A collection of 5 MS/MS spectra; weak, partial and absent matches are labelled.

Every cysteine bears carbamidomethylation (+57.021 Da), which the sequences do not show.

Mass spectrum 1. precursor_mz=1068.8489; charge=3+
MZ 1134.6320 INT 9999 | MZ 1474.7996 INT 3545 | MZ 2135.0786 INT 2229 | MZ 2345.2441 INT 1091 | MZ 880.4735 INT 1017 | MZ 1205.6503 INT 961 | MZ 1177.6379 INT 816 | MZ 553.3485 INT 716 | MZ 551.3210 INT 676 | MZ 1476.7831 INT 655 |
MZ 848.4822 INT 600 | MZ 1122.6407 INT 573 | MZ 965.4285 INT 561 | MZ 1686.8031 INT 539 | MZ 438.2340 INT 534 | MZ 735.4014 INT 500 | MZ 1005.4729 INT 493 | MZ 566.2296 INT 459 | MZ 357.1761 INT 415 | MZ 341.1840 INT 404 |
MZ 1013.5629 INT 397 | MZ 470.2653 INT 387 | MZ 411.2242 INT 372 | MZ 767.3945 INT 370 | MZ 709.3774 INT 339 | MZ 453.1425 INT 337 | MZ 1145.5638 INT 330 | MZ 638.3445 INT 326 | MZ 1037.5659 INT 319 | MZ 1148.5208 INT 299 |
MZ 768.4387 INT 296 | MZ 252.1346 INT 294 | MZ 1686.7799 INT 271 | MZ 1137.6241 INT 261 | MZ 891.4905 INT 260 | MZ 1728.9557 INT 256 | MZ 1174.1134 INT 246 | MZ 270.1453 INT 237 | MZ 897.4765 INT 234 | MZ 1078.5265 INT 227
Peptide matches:
#1 VVNAPIFHVNADDPEAVM(+15.99)YVCNVAAEWR at M+2, less likely, 35%
#2 YCELMVELGEWEKALSVAPGVSMKYWK at M+1, less likely, 15%
#3 none of these, about even, 50%
Neutral mass: 3203.525 Da (M+2 peak)
Peak labels (top candidate):
MZ 1134.6320 INT 9999 [n/a] | MZ 1474.7996 INT 3545 [n/a] | MZ 2135.0786 INT 2229 [n/a] | MZ 2345.2441 INT 1091 [n/a] | MZ 880.4735 INT 1017 [n/a] | MZ 1205.6503 INT 961 [n/a] | MZ 1177.6379 INT 816 [n/a] | MZ 553.3485 INT 716 [n/a] | MZ 551.3210 INT 676 [n/a] | MZ 1476.7831 INT 655 [n/a] |
MZ 848.4822 INT 600 [n/a] | MZ 1122.6407 INT 573 [n/a] | MZ 965.4285 INT 561 [n/a] | MZ 1686.8031 INT 539 [n/a] | MZ 438.2340 INT 534 [n/a] | MZ 735.4014 INT 500 [n/a] | MZ 1005.4729 INT 493 [y8] | MZ 566.2296 INT 459 [n/a] | MZ 357.1761 INT 415 [n/a] | MZ 341.1840 INT 404 [n/a] |
MZ 1013.5629 INT 397 [n/a] | MZ 470.2653 INT 387 [n/a] | MZ 411.2242 INT 372 [n/a] | MZ 767.3945 INT 370 [n/a] | MZ 709.3774 INT 339 [n/a] | MZ 453.1425 INT 337 [n/a] | MZ 1145.5638 INT 330 [n/a] | MZ 638.3445 INT 326 [n/a] | MZ 1037.5659 INT 319 [n/a] | MZ 1148.5208 INT 299 [n/a] |
MZ 768.4387 INT 296 [n/a] | MZ 252.1346 INT 294 [n/a] | MZ 1686.7799 INT 271 [n/a] | MZ 1137.6241 INT 261 [n/a] | MZ 891.4905 INT 260 [n/a] | MZ 1728.9557 INT 256 [n/a] | MZ 1174.1134 INT 246 [n/a] | MZ 270.1453 INT 237 [n/a] | MZ 897.4765 INT 234 [n/a] | MZ 1078.5265 INT 227 [n/a]

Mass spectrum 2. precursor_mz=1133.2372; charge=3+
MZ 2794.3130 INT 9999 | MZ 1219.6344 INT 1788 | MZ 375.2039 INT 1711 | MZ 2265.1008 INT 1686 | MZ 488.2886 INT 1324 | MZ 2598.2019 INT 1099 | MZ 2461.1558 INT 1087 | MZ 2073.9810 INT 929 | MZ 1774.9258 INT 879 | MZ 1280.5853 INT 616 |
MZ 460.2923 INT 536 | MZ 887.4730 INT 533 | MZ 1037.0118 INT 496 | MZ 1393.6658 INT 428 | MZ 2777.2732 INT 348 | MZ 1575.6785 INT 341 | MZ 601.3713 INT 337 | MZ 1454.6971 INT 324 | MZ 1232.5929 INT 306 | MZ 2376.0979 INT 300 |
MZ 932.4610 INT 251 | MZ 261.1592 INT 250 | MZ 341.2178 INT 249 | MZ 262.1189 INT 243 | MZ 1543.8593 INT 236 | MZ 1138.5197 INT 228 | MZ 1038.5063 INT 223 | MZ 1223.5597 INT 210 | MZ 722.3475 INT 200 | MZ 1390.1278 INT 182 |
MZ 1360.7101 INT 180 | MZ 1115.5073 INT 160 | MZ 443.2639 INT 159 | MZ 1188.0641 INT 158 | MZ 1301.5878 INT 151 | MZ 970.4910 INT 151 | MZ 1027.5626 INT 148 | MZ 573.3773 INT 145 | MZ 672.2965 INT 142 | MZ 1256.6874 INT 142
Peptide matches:
#1 IFNLLPVHSVSDYPYSVEDGQACLYVRPR at M+3, highly likely, 90%
Theoretical neutral mass: 3393.6816 Da | Neutral mass: 3396.690 Da (M+3 peak) | Stretches of unproven order: I1-F2, P6-V7, S9-D12, Y13-D19, G20-R29
Peak labels:
MZ 2794.3130 INT 9999 [y24] | MZ 1219.6344 INT 1788 [y10] | MZ 375.2039 INT 1711 [b3] | MZ 2265.1008 INT 1686 [n/a] | MZ 488.2886 INT 1324 [b4] | MZ 2598.2019 INT 1099 [y22] | MZ 2461.1558 INT 1087 [y21] | MZ 2073.9810 INT 929 [n/a] | MZ 1774.9258 INT 879 [n/a] | MZ 1280.5853 INT 616 [n/a] |
MZ 460.2923 INT 536 [a4] | MZ 887.4730 INT 533 [n/a] | MZ 1037.0118 INT 496 [y17++] | MZ 1393.6658 INT 428 [n/a] | MZ 2777.2732 INT 348 [y24-NH3] | MZ 1575.6785 INT 341 [n/a] | MZ 601.3713 INT 337 [b5] | MZ 1454.6971 INT 324 [n/a] | MZ 1232.5929 INT 306 [n/a] | MZ 2376.0979 INT 300 [n/a] |
MZ 932.4610 INT 251 [n/a] | MZ 261.1592 INT 250 [b2] | MZ 341.2178 INT 249 [int NLL] | MZ 262.1189 INT 243 [int FN] | MZ 1543.8593 INT 236 [n/a] | MZ 1138.5197 INT 228 [n/a] | MZ 1038.5063 INT 223 [n/a] | MZ 1223.5597 INT 210 [n/a] | MZ 722.3475 INT 200 [n/a] | MZ 1390.1278 INT 182 [n/a] |
MZ 1360.7101 INT 180 [n/a] | MZ 1115.5073 INT 160 [n/a] | MZ 443.2639 INT 159 [n/a] | MZ 1188.0641 INT 158 [n/a] | MZ 1301.5878 INT 151 [n/a] | MZ 970.4910 INT 151 [n/a] | MZ 1027.5626 INT 148 [n/a] | MZ 573.3773 INT 145 [a5] | MZ 672.2965 INT 142 [n/a] | MZ 1256.6874 INT 142 [n/a]

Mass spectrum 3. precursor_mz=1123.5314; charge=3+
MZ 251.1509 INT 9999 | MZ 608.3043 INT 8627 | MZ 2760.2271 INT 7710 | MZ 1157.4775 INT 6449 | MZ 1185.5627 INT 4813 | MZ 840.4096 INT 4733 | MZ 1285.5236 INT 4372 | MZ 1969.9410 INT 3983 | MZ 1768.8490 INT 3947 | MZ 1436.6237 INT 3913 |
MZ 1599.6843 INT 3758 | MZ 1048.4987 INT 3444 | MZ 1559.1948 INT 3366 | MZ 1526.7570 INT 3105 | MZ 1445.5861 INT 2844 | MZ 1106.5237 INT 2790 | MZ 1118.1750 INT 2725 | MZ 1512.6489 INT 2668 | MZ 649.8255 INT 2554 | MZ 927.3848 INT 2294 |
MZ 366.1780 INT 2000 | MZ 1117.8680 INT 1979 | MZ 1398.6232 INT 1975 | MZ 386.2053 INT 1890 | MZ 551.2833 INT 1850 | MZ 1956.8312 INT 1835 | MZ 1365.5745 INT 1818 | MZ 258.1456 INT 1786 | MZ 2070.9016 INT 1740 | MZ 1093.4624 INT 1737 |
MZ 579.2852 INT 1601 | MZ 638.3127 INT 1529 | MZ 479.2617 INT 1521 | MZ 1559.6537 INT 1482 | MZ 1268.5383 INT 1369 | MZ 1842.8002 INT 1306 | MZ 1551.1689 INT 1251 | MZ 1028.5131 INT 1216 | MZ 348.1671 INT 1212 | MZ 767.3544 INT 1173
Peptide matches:
#1 HIDIEPQNTHILDGNASNLQTECESFEQK at M+1, almost certain, 98%
Theoretical neutral mass: 3366.5423 Da | Neutral mass: 3367.572 Da (M+1 peak) | Stretches of unproven order: H1-I2, P6-T9, G14-A16, T21-E22, F26-K29
Peak labels:
MZ 251.1509 INT 9999 [b2] | MZ 608.3043 INT 8627 [b5] | MZ 2760.2271 INT 7710 [y24] | MZ 1157.4775 INT 6449 [y9] | MZ 1185.5627 INT 4813 [b10] | MZ 840.4096 INT 4733 [b15-H2O++] | MZ 1285.5236 INT 4372 [y10] | MZ 1969.9410 INT 3983 [b18] | MZ 1768.8490 INT 3947 [b16] | MZ 1436.6237 INT 3913 [y25-NH3++] |
MZ 1599.6843 INT 3758 [y13] | MZ 1048.4987 INT 3444 [b9] | MZ 1559.1948 INT 3366 [y27++] | MZ 1526.7570 INT 3105 [b13] | MZ 1445.5861 INT 2844 [n/a] | MZ 1106.5237 INT 2790 [n/a] | MZ 1118.1750 INT 2725 [n/a] | MZ 1512.6489 INT 2668 [y12] | MZ 649.8255 INT 2554 [b11++] | MZ 927.3848 INT 2294 [y7] |
MZ 366.1780 INT 2000 [b3] | MZ 1117.8680 INT 1979 [n/a] | MZ 1398.6232 INT 1975 [y11] | MZ 386.2053 INT 1890 [y3-H2O] | MZ 551.2833 INT 1850 [y4] | MZ 1956.8312 INT 1835 [y17] | MZ 1365.5745 INT 1818 [n/a] | MZ 258.1456 INT 1786 [y2-NH3] | MZ 2070.9016 INT 1740 [n/a] | MZ 1093.4624 INT 1737 [n/a] |
MZ 579.2852 INT 1601 [n/a] | MZ 638.3127 INT 1529 [y5] | MZ 479.2617 INT 1521 [b4] | MZ 1559.6537 INT 1482 [n/a] | MZ 1268.5383 INT 1369 [n/a] | MZ 1842.8002 INT 1306 [n/a] | MZ 1551.1689 INT 1251 [n/a] | MZ 1028.5131 INT 1216 [n/a] | MZ 348.1671 INT 1212 [b3-H2O] | MZ 767.3544 INT 1173 [y6]

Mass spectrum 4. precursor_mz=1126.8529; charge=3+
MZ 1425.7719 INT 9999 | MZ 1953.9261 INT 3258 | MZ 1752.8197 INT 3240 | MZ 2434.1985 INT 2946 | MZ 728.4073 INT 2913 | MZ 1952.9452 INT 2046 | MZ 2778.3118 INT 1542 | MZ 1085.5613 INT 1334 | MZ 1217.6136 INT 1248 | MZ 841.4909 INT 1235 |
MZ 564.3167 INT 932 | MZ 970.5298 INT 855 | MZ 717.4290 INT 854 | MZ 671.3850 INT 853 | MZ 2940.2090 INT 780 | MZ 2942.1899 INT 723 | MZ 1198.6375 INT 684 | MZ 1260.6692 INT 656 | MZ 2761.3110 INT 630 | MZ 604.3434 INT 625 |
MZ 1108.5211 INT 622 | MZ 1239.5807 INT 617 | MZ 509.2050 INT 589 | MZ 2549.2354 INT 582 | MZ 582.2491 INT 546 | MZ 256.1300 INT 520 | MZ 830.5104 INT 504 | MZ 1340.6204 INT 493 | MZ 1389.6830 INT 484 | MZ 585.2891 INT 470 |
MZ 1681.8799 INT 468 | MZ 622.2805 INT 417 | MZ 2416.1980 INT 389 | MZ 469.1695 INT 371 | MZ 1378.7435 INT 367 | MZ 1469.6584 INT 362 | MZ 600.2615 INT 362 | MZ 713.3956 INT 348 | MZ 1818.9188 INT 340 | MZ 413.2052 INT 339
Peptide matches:
#1 EDQNIDNDPQYNIHSTDTSSCLIITQVTR at M+1, more likely than not, 70%
#2 EDQNIDN(+0.98)DPQYNIHSTDTSSCLIITQVTR, less likely, 15%
Neutral mass: 3377.537 Da (M+1 peak)
Peak labels (top candidate):
MZ 1425.7719 INT 9999 [n/a] | MZ 1953.9261 INT 3258 [n/a] | MZ 1752.8197 INT 3240 [n/a] | MZ 2434.1985 INT 2946 [y21] | MZ 728.4073 INT 2913 [n/a] | MZ 1952.9452 INT 2046 [n/a] | MZ 2778.3118 INT 1542 [y24] | MZ 1085.5613 INT 1334 [n/a] | MZ 1217.6136 INT 1248 [y21++] | MZ 841.4909 INT 1235 [n/a] |
MZ 564.3167 INT 932 [n/a] | MZ 970.5298 INT 855 [n/a] | MZ 717.4290 INT 854 [y6] | MZ 671.3850 INT 853 [n/a] | MZ 2940.2090 INT 780 [n/a] | MZ 2942.1899 INT 723 [n/a] | MZ 1198.6375 INT 684 [n/a] | MZ 1260.6692 INT 656 [y11-NH3] | MZ 2761.3110 INT 630 [y24-NH3] | MZ 604.3434 INT 625 [y5] |
MZ 1108.5211 INT 622 [n/a] | MZ 1239.5807 INT 617 [n/a] | MZ 509.2050 INT 589 [n/a] | MZ 2549.2354 INT 582 [y22] | MZ 582.2491 INT 546 [b5-H2O] | MZ 256.1300 INT 520 [n/a] | MZ 830.5104 INT 504 [y7] | MZ 1340.6204 INT 493 [n/a] | MZ 1389.6830 INT 484 [n/a] | MZ 585.2891 INT 470 [n/a] |
MZ 1681.8799 INT 468 [n/a] | MZ 622.2805 INT 417 [n/a] | MZ 2416.1980 INT 389 [y21-H2O] | MZ 469.1695 INT 371 [b4-H2O] | MZ 1378.7435 INT 367 [y12] | MZ 1469.6584 INT 362 [n/a] | MZ 600.2615 INT 362 [b5] | MZ 713.3956 INT 348 [n/a] | MZ 1818.9188 INT 340 [y16] | MZ 413.2052 INT 339 [n/a]

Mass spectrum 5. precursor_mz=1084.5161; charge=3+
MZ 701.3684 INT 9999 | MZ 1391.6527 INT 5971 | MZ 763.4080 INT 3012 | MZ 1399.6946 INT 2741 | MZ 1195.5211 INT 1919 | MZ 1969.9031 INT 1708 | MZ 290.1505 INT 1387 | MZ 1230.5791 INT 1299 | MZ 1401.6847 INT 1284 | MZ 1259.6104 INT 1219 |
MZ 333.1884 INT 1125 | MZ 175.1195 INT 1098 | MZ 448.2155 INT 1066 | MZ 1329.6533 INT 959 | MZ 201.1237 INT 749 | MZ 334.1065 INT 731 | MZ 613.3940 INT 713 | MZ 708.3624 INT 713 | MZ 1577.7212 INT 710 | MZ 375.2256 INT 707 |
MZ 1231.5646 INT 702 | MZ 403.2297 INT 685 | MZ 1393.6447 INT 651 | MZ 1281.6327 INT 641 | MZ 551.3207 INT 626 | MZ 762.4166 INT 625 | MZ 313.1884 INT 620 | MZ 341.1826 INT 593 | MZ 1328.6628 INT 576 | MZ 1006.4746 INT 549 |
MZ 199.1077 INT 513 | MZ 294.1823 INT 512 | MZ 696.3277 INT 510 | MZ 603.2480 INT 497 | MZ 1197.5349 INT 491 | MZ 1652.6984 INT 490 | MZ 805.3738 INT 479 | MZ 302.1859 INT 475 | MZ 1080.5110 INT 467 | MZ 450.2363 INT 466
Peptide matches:
#1 FTEQVEAAVEALSANNGQPVDENEFIDASR at M+1, more likely than not, 65%
#2 FTEQVEAAVEALSANN(+0.98)GQPVDENEFIDASR, less likely, 15%
#3 none of these, less likely, 20%
Neutral mass: 3250.526 Da (M+1 peak)
Peak labels (top candidate):
MZ 701.3684 INT 9999 [n/a] | MZ 1391.6527 INT 5971 [y12] | MZ 763.4080 INT 3012 [n/a] | MZ 1399.6946 INT 2741 [n/a] | MZ 1195.5211 INT 1919 [y10] | MZ 1969.9031 INT 1708 [n/a] | MZ 290.1505 INT 1387 [n/a] | MZ 1230.5791 INT 1299 [n/a] | MZ 1401.6847 INT 1284 [n/a] | MZ 1259.6104 INT 1219 [n/a] |
MZ 333.1884 INT 1125 [y3] | MZ 175.1195 INT 1098 [y1] | MZ 448.2155 INT 1066 [y4] | MZ 1329.6533 INT 959 [n/a] | MZ 201.1237 INT 749 [n/a] | MZ 334.1065 INT 731 [n/a] | MZ 613.3940 INT 713 [n/a] | MZ 708.3624 INT 713 [y6] | MZ 1577.7212 INT 710 [n/a] | MZ 375.2256 INT 707 [n/a] |
MZ 1231.5646 INT 702 [n/a] | MZ 403.2297 INT 685 [n/a] | MZ 1393.6447 INT 651 [n/a] | MZ 1281.6327 INT 641 [n/a] | MZ 551.3207 INT 626 [n/a] | MZ 762.4166 INT 625 [n/a] | MZ 313.1884 INT 620 [n/a] | MZ 341.1826 INT 593 [n/a] | MZ 1328.6628 INT 576 [n/a] | MZ 1006.4746 INT 549 [n/a] |
MZ 199.1077 INT 513 [n/a] | MZ 294.1823 INT 512 [n/a] | MZ 696.3277 INT 510 [y12++] | MZ 603.2480 INT 497 [n/a] | MZ 1197.5349 INT 491 [n/a] | MZ 1652.6984 INT 490 [n/a] | MZ 805.3738 INT 479 [b7] | MZ 302.1859 INT 475 [n/a] | MZ 1080.5110 INT 467 [n/a] | MZ 450.2363 INT 466 [n/a]

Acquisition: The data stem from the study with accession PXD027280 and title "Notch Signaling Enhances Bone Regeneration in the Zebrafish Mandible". The biological source of the sample is Danio rerio. Digest: trypsin. Acquisition was done on Q Exactive HF. Fragment m/z values are singly charged equivalents where a charge could be assigned, and as recorded otherwise.